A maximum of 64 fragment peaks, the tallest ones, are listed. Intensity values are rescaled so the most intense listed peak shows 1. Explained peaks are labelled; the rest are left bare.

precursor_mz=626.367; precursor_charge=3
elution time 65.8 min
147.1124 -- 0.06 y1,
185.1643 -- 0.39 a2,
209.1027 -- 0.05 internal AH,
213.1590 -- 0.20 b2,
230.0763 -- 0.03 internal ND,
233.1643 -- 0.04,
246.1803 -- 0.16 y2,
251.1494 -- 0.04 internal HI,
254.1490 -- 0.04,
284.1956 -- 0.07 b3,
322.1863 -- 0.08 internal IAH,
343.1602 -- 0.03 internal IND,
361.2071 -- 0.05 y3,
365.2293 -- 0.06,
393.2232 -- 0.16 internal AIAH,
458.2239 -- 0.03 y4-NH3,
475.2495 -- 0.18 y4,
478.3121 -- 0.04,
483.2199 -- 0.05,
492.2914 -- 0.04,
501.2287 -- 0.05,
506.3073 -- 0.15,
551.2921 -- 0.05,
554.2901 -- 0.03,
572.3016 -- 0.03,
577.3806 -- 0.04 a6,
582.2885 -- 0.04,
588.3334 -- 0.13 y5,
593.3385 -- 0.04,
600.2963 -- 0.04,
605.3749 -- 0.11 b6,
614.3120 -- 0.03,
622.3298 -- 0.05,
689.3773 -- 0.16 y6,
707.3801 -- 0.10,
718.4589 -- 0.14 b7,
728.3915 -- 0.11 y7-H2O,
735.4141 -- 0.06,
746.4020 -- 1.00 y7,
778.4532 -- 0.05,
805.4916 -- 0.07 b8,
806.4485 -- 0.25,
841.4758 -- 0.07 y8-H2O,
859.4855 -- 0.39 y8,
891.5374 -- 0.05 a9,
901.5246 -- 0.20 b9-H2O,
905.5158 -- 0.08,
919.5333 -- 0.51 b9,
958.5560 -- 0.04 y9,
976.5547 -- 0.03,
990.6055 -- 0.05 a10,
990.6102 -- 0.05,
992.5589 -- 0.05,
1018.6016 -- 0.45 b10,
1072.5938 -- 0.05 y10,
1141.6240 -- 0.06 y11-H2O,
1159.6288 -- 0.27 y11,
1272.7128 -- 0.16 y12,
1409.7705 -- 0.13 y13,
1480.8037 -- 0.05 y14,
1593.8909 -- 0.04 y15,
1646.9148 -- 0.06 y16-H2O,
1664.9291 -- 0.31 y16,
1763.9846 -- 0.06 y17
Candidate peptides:
1. IVAIAHISNVLGTINDVK	near certain, 99%
Elemental formula: C84H145N23O25; Protein: Probable cysteine desulfurase (csd, P63518); Position in protein: 170-187; Protein's organism: Staphylococcus aureus; Precursor neutral mass: 1876.079 Da

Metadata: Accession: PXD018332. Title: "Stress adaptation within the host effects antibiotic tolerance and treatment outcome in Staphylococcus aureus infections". Organism: Staphylococcus aureus. Experimental condition: extract: insoluble protein fraction, trypsin digest. Enzyme used for proteolysis: trypsin. Instrument = Q Exactive.